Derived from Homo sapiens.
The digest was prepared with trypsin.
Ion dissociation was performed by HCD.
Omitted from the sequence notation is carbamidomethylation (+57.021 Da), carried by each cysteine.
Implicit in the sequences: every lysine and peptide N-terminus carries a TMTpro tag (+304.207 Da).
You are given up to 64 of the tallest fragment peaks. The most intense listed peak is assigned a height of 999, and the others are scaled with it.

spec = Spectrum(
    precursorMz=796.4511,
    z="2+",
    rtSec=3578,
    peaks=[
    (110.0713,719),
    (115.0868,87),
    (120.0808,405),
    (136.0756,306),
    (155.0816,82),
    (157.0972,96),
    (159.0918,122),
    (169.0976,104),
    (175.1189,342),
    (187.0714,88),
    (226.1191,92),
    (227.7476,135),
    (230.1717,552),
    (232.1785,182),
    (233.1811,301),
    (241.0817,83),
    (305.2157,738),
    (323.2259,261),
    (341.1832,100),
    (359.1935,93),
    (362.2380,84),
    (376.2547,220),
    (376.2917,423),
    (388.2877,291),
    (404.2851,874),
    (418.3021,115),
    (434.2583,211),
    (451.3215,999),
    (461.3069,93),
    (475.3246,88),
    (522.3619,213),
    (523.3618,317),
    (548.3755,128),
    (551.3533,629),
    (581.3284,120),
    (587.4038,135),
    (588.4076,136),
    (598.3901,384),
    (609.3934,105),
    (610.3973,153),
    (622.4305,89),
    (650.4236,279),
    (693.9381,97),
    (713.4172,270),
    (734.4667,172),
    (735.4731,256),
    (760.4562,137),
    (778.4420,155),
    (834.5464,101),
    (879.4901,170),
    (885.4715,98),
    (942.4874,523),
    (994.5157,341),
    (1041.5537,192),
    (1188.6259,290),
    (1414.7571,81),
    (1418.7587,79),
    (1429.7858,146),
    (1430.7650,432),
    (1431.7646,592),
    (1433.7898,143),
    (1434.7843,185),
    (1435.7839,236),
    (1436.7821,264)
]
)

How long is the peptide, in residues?
9 amino acid residues.

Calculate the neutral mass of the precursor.
The value is 1590.888 Da, the product of (m/z − 1.00728) and 2.

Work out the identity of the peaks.
y1 = 451.3215 | b1 = 404.2851 | intact tag = 305.2157 | b2 = 551.3533 | y6 = 942.4874 | a1 = 376.2917 | imm F = 120.0808 | y2 = 598.3901 | b7 = 994.5157 | a2 = 523.3618 | y8 = 1188.6259 | b3 = 650.4236 | y3 = 713.4172 | y7 = 1041.5537 | b6 = 879.4901 | y5 = 885.4715 | a3 = 622.4305

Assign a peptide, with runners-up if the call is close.
VFVGGDDFK
Estimated confidence: confident, 99%

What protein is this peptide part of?
Inositol-3-phosphate synthase 1 (ISYNA1, Q9NPH2), residues 297 to 305.

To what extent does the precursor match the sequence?
A theoretical m/z of 796.4524 puts the error at -1.7 ppm.

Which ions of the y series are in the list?
y1, y2, y3, y5, y6, y7 and y8.

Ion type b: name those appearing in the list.
b1, b2, b3, b6 and b7.